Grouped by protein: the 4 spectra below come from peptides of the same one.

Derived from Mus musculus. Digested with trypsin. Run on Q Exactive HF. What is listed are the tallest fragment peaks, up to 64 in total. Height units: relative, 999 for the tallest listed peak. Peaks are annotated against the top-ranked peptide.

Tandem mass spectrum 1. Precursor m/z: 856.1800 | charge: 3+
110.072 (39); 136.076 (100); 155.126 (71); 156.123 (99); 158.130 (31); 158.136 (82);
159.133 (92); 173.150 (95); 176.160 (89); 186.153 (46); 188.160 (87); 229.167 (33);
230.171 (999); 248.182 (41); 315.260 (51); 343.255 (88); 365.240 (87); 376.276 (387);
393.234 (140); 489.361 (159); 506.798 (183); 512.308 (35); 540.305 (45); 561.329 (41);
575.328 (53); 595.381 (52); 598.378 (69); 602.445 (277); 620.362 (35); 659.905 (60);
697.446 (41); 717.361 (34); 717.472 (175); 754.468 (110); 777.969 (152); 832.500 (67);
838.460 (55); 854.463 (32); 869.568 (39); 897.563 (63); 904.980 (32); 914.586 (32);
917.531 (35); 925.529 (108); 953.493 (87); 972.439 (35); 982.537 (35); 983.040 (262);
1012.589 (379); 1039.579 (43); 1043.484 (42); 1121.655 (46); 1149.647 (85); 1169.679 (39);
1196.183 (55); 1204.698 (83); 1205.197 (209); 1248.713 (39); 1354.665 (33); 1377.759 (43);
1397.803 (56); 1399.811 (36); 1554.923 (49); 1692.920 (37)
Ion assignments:
- 376.276: y1
- 489.361: y2
- 602.445: y3
- 717.472: y4
- 832.500: y5
- 595.381: y6++
- 659.905: y7++
- 1554.923: y9
- 777.969: y9++
- 393.234: b1
- 540.305: b2
- 897.563: b3
- 1012.589: b4
- 506.798: b4++
- 1149.647: b5
- 575.328: b5++
- 1248.713: b6
- 1377.759: b7
- 925.529: b9++
- 983.040: b10++
- 1039.579: b11++
- 365.240: a1
- 512.308: a2
- 869.568: a3
- 1121.655: a5
- 620.362: FK(+229.16)D internal
- 717.361: EK(+229.16)DD internal
- 110.072: Imm-H
- 136.076: Imm-Y
- 230.171: tag ion
Match: (+229.16)-YFK(+229.16)DHVEK(+229.16)DDIIK(+229.16), very strong, 99%

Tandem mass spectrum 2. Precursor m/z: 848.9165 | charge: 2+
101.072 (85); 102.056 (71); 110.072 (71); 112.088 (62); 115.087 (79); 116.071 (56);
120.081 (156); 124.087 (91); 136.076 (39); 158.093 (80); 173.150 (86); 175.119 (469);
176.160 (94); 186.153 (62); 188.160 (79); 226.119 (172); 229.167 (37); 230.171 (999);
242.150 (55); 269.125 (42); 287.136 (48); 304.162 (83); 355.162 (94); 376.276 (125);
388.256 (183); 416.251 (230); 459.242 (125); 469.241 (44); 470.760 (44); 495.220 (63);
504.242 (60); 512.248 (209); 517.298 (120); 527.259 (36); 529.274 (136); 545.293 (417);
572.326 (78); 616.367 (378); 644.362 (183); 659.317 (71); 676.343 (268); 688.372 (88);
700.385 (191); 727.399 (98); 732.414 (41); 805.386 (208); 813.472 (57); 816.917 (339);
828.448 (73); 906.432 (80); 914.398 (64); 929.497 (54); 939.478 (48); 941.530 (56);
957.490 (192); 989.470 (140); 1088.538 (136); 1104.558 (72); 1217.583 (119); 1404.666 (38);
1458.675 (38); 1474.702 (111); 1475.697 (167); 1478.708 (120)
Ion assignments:
- 175.119: y1
- 304.162: y2
- 529.274: y4
- 676.343: y5
- 805.386: y6
- 906.432: y7
- 416.251: b1
- 545.293: b2
- 644.362: b3
- 158.093: y1-NH3
- 287.136: y2-NH3
- 512.248: y4-NH3
- 659.317: y5-NH3
- 989.470: y8-CH4SO
- 1088.538: y9-CH4SO
- 1217.583: y10-CH4SO
- 727.399: b4-CH4SO
- 828.448: b5-CH4SO
- 957.490: b6-CH4SO
- 1104.558: b7-CH4SO
- 388.256: a1
- 517.298: a2
- 616.367: a3
- 816.917: parent-CH4SO++
- 355.162: PQE internal
- 101.072: Imm-Q
- 102.056: Imm-E
- 112.088: Imm-R-NH3
- 120.081: Imm-F
- 230.171: tag ion
Match: (+229.16)-WEVM(+15.99)TEFPQER, very strong, 99%

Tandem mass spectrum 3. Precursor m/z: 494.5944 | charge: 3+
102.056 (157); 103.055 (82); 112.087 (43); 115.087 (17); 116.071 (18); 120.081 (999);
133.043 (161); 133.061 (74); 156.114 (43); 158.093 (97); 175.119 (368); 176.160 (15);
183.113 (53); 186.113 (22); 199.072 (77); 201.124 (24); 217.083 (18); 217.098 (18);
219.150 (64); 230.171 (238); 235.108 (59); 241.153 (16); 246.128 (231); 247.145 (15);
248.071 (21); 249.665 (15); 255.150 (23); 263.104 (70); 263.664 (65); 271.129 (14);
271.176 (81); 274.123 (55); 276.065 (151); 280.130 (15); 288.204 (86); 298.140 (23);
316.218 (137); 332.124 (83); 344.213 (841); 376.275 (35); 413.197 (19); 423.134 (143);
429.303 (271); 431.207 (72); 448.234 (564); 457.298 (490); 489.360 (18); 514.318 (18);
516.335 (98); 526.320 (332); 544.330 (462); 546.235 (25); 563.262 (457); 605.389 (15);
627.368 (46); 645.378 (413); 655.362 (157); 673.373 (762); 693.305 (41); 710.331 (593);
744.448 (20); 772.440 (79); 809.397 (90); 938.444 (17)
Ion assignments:
- 175.119: y1
- 288.204: y2
- 448.234: y3
- 563.262: y4
- 710.331: y5
- 809.397: y6
- 938.444: y7
- 344.213: b1
- 457.298: b2
- 544.330: b3
- 673.373: b4
- 772.440: b5
- 158.093: y1-NH3
- 271.176: y2-NH3
- 431.207: y3-NH3
- 546.235: y4-NH3
- 693.305: y5-NH3
- 526.320: b3-H2O
- 655.362: b4-H2O
- 316.218: a1
- 429.303: a2
- 516.335: a3
- 645.378: a4
- 744.448: a5
- 183.113: LS-H2O internal
- 199.072: SE-H2O internal
- 201.124: LS internal
- 217.083: SE internal
- 219.150: VF-CO internal
- 235.108: FD-CO internal
- 246.128: C(+57.02)I-CO internal
- 247.145: VF internal
- 248.071: DC(+57.02)-CO internal
- 263.104: FD internal
- 274.123: C(+57.02)I internal
- 276.065: DC(+57.02) internal
- 423.134: FDC(+57.02) internal
- 102.056: Imm-E
- 112.087: Imm-R-NH3
- 120.081: Imm-F
- 133.043: Imm-C(cam)
- 230.171: tag ion
Match: (+229.16)-NLSEVFDC(+57.02)IR, very strong, 99%

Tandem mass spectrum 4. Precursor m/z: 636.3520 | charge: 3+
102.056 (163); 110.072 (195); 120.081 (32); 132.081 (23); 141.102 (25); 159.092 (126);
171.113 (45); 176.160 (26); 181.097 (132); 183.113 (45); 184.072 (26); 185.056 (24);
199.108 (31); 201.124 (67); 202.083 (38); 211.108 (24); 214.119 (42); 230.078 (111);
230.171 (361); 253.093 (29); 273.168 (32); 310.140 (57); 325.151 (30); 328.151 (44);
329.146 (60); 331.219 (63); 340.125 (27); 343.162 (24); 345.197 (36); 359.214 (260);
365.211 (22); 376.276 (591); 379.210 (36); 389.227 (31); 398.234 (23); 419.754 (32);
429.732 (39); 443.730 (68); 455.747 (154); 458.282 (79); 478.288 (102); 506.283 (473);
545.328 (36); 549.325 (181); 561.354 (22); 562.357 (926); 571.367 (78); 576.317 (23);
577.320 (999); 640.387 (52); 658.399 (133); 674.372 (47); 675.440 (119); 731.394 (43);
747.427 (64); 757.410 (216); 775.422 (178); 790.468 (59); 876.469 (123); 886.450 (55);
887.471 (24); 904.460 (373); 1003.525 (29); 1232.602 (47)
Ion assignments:
- 376.276: y1
- 562.357: y2
- 675.440: y3
- 790.468: y4
- 359.214: b1
- 506.283: b2
- 577.320: b3
- 674.372: b4
- 775.422: b5
- 904.460: b6
- 1003.525: b7
- 1232.602: b9
- 545.328: y2-NH3
- 273.168: y2-NH3++
- 757.410: b5-H2O
- 886.450: b6-H2O
- 331.219: a1
- 478.288: a2
- 549.325: a3
- 747.427: a5
- 876.469: a6
- 171.113: PT-CO internal
- 181.097: PT-H2O internal
- 199.108: PT internal
- 202.083: ND-CO internal
- 214.119: VN internal
- 230.078: ND internal
- 310.140: PTE-H2O internal
- 325.151: EVN-H2O internal
- 328.151: PTE internal
- 329.146: VND internal
- 343.162: EVN internal
- 102.056: Imm-E
- 120.081: Imm-F
- 159.092: Imm-W
- 230.171: tag ion
Match: (+229.16)-EFAPTEVNDIWK(+229.16), very strong, 99%

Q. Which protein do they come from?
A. Kelch-like protein 41 (Klhl41, A2AUC9).

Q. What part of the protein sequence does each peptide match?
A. NLSEVFDCIR (214-223), YFKDHVEKDDIIK (231-243), WEVMTEFPQER (522-532), EFAPTEVNDIWK (559-570).

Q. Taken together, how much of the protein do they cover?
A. 8% of the sequence (46 out of 606 residues).